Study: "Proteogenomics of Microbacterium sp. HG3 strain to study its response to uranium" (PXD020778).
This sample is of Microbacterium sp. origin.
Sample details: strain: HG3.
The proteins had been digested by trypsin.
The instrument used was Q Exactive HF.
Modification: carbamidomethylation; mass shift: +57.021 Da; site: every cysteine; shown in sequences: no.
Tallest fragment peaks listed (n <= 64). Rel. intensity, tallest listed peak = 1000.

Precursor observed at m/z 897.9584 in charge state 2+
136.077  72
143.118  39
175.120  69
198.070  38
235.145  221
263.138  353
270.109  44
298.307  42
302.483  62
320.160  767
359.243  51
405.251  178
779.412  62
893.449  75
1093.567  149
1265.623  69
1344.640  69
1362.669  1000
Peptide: VYGIPGDSLNGFTDALR
Match confidence: low
Competing matches: VYGLPGDSLNGFTDALR (low)
Marked peaks (best match): 136.077 is imm. Y; 175.120 is y1; 235.145 is a2; 263.138 is b2; 270.109 is int. PGD; 320.160 is b3; 359.243 is y3; 779.412 is y7; 893.449 is y8; 1093.567 is y10; 1265.623 is y12; 1344.640 is y13-H2O; 1362.669 is y13